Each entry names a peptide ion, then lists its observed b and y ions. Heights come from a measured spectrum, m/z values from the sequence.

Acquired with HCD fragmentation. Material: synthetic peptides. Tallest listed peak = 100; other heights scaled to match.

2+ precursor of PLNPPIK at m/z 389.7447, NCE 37
mz[147.113]=38 <y1+>;mz[211.144]=40 <b2+>;mz[260.197]=10 <y2+>;mz[325.187]=36 <b3+>;mz[357.250]=39 <y3+>;mz[422.240]=40 <b4+>;mz[454.302]=100 <y4+>;mz[519.293]=2 <b5+>
mz[568.345]=7 <y5+>;mz[681.429]=6 <y6+>

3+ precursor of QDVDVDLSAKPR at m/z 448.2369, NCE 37
mz[175.119]=12 <y1+>;mz[236.156]=3 <y4++>;mz[244.093]=6 <b2+>;mz[272.172]=35 <y2+>;mz[279.672]=19 <y5++>;mz[336.214]=14 <y6++>;mz[343.161]=2 <b3+>;mz[393.727]=13 <y7++>
mz[400.267]=20 <y3+>;mz[443.261]=5 <y8++>;mz[458.188]=2 <b4+>;mz[471.304]=42 <y4+>;mz[500.775]=7 <y9++>;mz[550.309]=3 <y10++>;mz[558.336]=100 <y5+>;mz[671.420]=31 <y6+>
mz[786.447]=40 <y7+>;mz[885.515]=4 <y8+>;mz[1000.542]=5 <y9+>

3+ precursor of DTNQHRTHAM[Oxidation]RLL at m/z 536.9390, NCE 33
mz[132.102]=14 <y1+>;mz[217.082]=46 <b2+>;mz[331.125]=8 <b3+>;mz[376.675]=13 <b6++>;mz[378.713]=9 <y6++>;mz[401.287]=5 <y3+>;mz[427.199]=9 <b7++>;mz[429.237]=5 <y7++>
mz[459.183]=6 <b4+>;mz[495.729]=29 <b8++>;mz[507.287]=54 <y8++>;mz[548.323]=6 <y4+>;mz[575.817]=100 <y9++>;mz[596.242]=10 <b5+>;mz[619.360]=28 <y5+>;mz[639.846]=59 <y10++>
mz[696.867]=94 <y11++>;mz[756.419]=9 <y6+>;mz[857.466]=7 <y7+>

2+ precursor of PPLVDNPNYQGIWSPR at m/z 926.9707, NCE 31
mz[175.119]=4 <y1+>;mz[195.113]=9 <b2+>;mz[272.172]=19 <y2+>;mz[308.197]=29 <b3+>;mz[359.204]=24 <y3+>;mz[407.265]=30 <b4+>;mz[522.292]=74 <b5+>;mz[545.283]=22 <y4+>
mz[609.307]=5 <y10++>;mz[636.335]=28 <b6+>;mz[658.367]=4 <y5+>;mz[715.389]=25 <y6+>;mz[733.388]=2 <b7+>;mz[829.918]=1 <y14++>;mz[843.447]=16 <y7+>;mz[847.431]=2 <b8+>
mz[878.444]=48 <y15++>;mz[1006.510]=14 <y8+>;mz[1010.494]=4 <b9+>;mz[1120.553]=10 <y9+>;mz[1138.553]=4 <b10+>;mz[1195.574]=3 <b11+>;mz[1217.606]=100 <y10+>;mz[1308.658]=8 <b12+>
mz[1331.649]=53 <y11+>;mz[1446.676]=38 <y12+>;mz[1494.738]=4 <b13+>;mz[1545.745]=18 <y13+>;mz[1658.828]=8 <y14+>;mz[1755.881]=4 <y15+>

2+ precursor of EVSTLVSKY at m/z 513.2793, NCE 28
mz[182.081]=21 <y1+>;mz[229.118]=23 <b2+>;mz[305.184]=4 <y5++>;mz[310.176]=22 <y2+>;mz[316.150]=2 <b3+>;mz[355.708]=2 <y6++>;mz[397.208]=72 <y3+>;mz[417.198]=2 <b4+>
mz[496.277]=74 <y4+>;mz[530.282]=4 <b5+>;mz[609.361]=44 <y5+>;mz[629.350]=2 <b6+>;mz[710.408]=21 <y6+>;mz[797.440]=100 <y7+>;mz[896.509]=3 <y8+>

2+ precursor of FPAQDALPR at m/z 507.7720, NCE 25
mz[175.119]=1 <y1+>;mz[245.128]=13 <b2+>;mz[272.172]=9 <y2+>;mz[316.166]=5 <b3+>;mz[350.193]=1 <y6++>;mz[385.256]=3 <y3+>;mz[385.711]=3 <y7++>;mz[434.238]=100 <y8++>
mz[444.224]=4 <b4+>;mz[456.293]=10 <y4+>;mz[559.251]=4 <b5+>;mz[571.320]=17 <y5+>;mz[699.378]=16 <y6+>;mz[743.372]=3 <b7+>;mz[770.416]=37 <y7+>;mz[867.468]=9 <y8+>

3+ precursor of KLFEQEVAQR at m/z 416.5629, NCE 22
mz[175.119]=5 <y1+>;mz[187.611]=6 <y3++>;mz[237.145]=9 <y4++>;mz[242.186]=5 <b2+>;mz[303.178]=15 <y2+>;mz[323.682]=4 <b5++>;mz[365.696]=2 <y6++>;mz[374.215]=100 <y3+>
mz[388.203]=7 <b6++>;mz[389.255]=9 <b3+>;mz[473.283]=42 <y4+>;mz[518.297]=13 <b4+>;mz[602.326]=17 <y5+>;mz[646.356]=16 <b5+>;mz[730.384]=1 <y6+>;mz[775.398]=39 <b6+>
mz[874.467]=3 <b7+>

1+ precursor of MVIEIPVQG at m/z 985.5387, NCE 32
mz[204.098]=65 <y2+>;mz[231.116]=54 <b2+>;mz[303.166]=9 <y3+>;mz[344.200]=48 <b3+>;mz[400.219]=100 <y4+>;mz[473.243]=99 <b4+>;mz[513.303]=13 <y5+>;mz[586.327]=7 <b5+>
mz[683.380]=2 <b6+>